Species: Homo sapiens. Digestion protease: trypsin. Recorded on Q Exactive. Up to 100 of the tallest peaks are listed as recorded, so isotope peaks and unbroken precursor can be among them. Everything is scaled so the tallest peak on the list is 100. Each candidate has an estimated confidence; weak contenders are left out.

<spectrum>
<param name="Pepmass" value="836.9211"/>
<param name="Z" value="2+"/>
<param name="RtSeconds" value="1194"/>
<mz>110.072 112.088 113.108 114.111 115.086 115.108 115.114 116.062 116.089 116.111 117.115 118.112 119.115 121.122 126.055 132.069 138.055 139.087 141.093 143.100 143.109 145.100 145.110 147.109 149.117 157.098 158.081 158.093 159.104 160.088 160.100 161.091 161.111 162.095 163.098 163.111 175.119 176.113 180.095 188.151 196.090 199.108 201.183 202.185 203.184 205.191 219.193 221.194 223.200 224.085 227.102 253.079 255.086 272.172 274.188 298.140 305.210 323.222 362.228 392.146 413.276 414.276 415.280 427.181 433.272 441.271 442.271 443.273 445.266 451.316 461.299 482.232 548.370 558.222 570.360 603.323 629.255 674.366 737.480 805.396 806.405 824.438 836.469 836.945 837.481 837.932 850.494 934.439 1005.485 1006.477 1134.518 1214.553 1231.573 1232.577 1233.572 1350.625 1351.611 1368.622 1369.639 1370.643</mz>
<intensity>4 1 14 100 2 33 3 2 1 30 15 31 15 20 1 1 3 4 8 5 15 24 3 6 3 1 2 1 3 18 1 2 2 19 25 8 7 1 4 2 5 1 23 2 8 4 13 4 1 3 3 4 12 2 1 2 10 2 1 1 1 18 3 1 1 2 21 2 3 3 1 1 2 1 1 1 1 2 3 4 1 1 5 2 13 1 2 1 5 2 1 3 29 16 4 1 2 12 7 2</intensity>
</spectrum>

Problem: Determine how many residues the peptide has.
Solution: It contains 12 residues.

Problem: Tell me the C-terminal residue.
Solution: Arginine, written R.

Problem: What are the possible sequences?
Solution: {"[iTRAQ8plex]-HPEAEMAQNSVR": "99%"}

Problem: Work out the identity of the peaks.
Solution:
  114.111 reporter
  115.108 reporter
  118.112 reporter
  116.111 reporter
  1231.573 y11+
  442.271 b1+
  121.122 reporter
  414.276 a1+
  1232.577 y11+ isotope
  119.115 reporter
  117.115 reporter
  113.108 reporter
  305.210 cleaved tag
  175.119 y1+
  1005.485 y9+
  805.396 y7+
  1233.572 y11+ 2nd isotope
  110.072 Imm-H
  115.114 reporter
  1214.553 y11-NH3+
  415.280 a1+ isotope
  443.273 b1+ isotope
  674.366 y6+
  298.140 internal-PEA
  427.181 internal-PEAE
  274.188 y2+
  112.088 Imm-R-NH3
  806.405 y7+ isotope
  934.439 y8+
  158.093 y1-NH3+
  1134.518 y10+
  603.323 y5+
  558.222 internal-PEAEM